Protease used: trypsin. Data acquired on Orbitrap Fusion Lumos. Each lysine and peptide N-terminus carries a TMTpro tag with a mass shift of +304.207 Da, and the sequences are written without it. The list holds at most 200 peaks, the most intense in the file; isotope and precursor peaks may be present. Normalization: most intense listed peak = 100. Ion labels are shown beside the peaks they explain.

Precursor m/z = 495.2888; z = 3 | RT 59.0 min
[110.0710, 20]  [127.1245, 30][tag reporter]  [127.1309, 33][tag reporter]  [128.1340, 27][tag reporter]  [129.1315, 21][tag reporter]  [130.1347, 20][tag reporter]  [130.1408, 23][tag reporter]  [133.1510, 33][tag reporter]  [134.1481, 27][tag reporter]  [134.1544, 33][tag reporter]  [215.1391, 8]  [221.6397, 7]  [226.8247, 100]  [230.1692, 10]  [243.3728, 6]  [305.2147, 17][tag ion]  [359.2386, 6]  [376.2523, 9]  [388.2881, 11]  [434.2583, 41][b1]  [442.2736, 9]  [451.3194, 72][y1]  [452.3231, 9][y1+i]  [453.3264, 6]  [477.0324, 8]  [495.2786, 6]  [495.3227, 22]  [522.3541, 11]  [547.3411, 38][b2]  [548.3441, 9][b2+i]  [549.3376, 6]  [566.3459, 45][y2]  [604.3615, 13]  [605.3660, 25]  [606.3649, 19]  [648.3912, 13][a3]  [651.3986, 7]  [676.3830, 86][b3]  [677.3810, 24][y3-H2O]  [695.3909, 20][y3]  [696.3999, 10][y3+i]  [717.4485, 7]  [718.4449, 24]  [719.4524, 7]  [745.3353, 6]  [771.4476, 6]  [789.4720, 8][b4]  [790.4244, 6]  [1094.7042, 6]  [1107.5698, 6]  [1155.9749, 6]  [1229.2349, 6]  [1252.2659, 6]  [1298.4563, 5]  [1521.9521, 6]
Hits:
1) EIELEDK (99%)
PTMs: only the fixed ones
Chemical formula: C53[13C]14H112N10[15N]4O22
Calculated mass: 1482.8427 Da
Bonds covered: 6 of 6
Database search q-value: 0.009
Observed mass: 1482.845 Da
Order not shown by the fragments: none